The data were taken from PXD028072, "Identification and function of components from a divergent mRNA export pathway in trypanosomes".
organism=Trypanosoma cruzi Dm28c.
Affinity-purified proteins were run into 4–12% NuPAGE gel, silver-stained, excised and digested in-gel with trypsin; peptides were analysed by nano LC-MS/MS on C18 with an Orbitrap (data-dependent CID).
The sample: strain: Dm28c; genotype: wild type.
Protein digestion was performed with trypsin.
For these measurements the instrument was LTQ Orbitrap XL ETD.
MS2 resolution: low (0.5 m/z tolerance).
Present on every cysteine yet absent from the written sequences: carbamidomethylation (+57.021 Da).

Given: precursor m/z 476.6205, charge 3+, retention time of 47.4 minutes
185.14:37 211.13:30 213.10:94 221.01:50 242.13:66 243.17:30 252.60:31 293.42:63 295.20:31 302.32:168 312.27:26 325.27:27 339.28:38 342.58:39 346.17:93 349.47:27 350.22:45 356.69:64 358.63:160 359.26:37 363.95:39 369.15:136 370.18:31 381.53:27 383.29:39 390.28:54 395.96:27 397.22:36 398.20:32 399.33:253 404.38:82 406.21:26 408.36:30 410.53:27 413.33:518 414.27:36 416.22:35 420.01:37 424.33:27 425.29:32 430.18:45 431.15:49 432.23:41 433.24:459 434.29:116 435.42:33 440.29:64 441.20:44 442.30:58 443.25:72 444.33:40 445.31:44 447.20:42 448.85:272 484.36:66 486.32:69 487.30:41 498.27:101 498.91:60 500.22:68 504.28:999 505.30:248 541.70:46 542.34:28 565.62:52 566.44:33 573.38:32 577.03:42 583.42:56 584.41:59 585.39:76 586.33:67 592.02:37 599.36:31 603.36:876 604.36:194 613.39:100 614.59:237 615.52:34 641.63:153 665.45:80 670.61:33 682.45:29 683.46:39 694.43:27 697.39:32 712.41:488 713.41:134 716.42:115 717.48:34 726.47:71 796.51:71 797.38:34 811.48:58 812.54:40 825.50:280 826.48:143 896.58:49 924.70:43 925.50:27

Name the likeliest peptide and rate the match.
* IKELEVLVASAQK 99%

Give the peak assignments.
242.13: b2, 302.32: y6²⁺, 346.17: y3, 358.63: y7²⁺, 399.33: y8-H2O²⁺, 404.38: b7-H2O²⁺, 413.33: b7²⁺, 433.24: y4, 434.29: y4 13C, 484.36: b4, 498.27: b9²⁺, 504.28: y5, 505.30: y5 13C, 603.36: y6, 604.36: y6 13C, 613.39: b5, 641.63: b12²⁺, 712.41: b6, 713.41: b6 13C, 716.42: y7, 717.48: y7 13C, 825.50: b7, 826.48: b7 13C